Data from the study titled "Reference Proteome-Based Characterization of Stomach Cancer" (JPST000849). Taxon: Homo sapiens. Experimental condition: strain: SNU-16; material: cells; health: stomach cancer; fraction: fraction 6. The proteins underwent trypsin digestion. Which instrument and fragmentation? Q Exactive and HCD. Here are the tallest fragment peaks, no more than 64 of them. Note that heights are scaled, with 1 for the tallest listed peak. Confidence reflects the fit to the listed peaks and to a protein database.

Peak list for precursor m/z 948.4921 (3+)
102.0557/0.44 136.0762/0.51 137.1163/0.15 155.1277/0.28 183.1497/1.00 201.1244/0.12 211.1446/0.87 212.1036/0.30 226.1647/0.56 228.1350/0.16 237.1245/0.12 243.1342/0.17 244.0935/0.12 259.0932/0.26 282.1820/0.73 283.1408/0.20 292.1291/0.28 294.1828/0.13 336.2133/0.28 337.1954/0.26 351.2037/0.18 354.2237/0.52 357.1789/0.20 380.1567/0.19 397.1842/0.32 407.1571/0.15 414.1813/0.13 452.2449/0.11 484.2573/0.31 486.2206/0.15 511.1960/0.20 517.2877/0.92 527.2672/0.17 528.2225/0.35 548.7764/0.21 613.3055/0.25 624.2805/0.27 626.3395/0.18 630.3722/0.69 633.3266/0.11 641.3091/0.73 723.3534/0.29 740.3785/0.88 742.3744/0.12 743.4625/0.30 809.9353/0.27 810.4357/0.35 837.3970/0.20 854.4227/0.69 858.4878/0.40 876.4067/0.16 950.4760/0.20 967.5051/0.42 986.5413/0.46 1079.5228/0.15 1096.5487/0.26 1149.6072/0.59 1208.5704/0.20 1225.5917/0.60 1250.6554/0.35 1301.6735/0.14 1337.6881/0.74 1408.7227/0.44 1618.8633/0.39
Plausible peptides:
1. NPNAMLVNLEEPLASTYQDILYQAK[Label:13C(6)15N(2)] - 0.90
PTMs: a heavy SILAC label on K25
Theoretical neutral mass: 2842.4302 Da
Bond coverage: 21 of 24
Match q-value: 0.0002
Source protein: Ras GTPase-activating-like protein IQGAP1 (IQGAP1, P46940)
Location: 242-266
Species: Homo sapiens
Residues whose order the peaks leave open: N1-P2, N3-A4, P12-L13
Matched peaks: 102.0557 -> Imm-E; 136.0762 -> Imm-Y; 137.1163 -> y1-H2O; 155.1277 -> y1; 183.1497 -> int PL-CO; 211.1446 -> int PL; 212.1036 -> b2; 226.1647 -> y2; 228.1350 -> int NL; 243.1342 -> int LE; 244.0935 -> int QD; 259.0932 -> int EE; 282.1820 -> int PLA; 283.1408 -> int PNA; 292.1291 -> int YQ; 336.2133 -> y3-H2O; 337.1954 -> y3-NH3; 354.2237 -> y3; 357.1789 -> int NLE; 380.1567 -> b4-NH3; 397.1842 -> b4; 407.1571 -> int YQD; 414.1813 -> int PNAM; 486.2206 -> int NLEE; 511.1960 -> b5-NH3; 517.2877 -> y4; 527.2672 -> int PNAML; 528.2225 -> b5; 624.2805 -> b6-NH3; 626.3395 -> int PNAMLV; 630.3722 -> y5; 633.3266 -> int PLASTY; 641.3091 -> b6; 723.3534 -> b7-NH3; 740.3785 -> b7; 743.4625 -> y6; 809.9353 -> y14++; 810.4357 -> y14++ M+1; 837.3970 -> b8-NH3; 854.4227 -> b8; 858.4878 -> y7; 950.4760 -> b9-NH3; 967.5051 -> b9; 986.5413 -> y8; 1079.5228 -> b10-NH3; 1096.5487 -> b10; 1149.6072 -> y9; 1208.5704 -> b11-NH3; 1225.5917 -> b11; 1250.6554 -> y10; 1337.6881 -> y11; 1408.7227 -> y12; 1618.8633 -> y14